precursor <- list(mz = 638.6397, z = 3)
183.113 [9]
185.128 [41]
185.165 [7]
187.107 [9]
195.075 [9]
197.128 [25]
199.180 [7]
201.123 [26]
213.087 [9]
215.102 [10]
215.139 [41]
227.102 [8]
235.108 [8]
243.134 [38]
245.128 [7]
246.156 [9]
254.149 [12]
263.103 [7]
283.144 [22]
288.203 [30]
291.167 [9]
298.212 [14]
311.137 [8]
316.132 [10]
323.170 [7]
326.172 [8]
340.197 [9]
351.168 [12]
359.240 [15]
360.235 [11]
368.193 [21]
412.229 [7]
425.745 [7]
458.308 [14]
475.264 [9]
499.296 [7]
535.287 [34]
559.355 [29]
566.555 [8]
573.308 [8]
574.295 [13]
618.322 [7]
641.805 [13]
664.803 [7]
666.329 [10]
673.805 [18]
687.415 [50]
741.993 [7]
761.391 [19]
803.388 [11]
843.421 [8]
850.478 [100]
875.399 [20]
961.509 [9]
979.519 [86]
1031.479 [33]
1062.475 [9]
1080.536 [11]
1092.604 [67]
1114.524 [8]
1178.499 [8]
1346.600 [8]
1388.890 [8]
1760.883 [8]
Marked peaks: 291.167 is y_3 +GSK | 535.287 is y_5 +PF | 666.329 is y_6 +M | 803.388 is y_7 +H | 1031.479 is y_9 +PM | 1346.600 is y_12 +PAM(ox) | 673.805 is y_12++ | 201.123 is b_2 +VT | 641.805 is y_12-CH4SO++ | 664.803 is y_12-H2O++ | 183.113 is b_2-H2O | 875.399 is b_17-H2O++
Top hit: VTPVGNPAM(ox)PMHMPFGSK 90%
Modifications: oxidation on M9; Chemical formula: C84H132N22O23S3; Explained intensity: 18%; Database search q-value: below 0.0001; Observed mass: 1912.897 Da
Further peaks fit a co-eluting peptide: AILEYQTVIAR, charge 2, m/z 638.87; its peaks: 185.128 is b_2 | 246.156 is y_2 | 298.212 is b_3 | 359.240 is y_3 | 458.308 is y_4 | 559.355 is y_5 | 687.415 is y_6 | 850.478 is y_7 | 979.519 is y_8 | 1092.604 is y_9

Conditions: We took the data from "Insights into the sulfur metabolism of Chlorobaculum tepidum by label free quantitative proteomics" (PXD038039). The sample originates from Chlorobaculum tepidum TLS. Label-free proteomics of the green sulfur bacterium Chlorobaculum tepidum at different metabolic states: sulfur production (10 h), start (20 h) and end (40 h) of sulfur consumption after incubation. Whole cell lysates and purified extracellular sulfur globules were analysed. Sample conditions: material: whole cell lysate; time: 20 hours post incubation. Digest: trypsin. Fragmentation technique: HCD.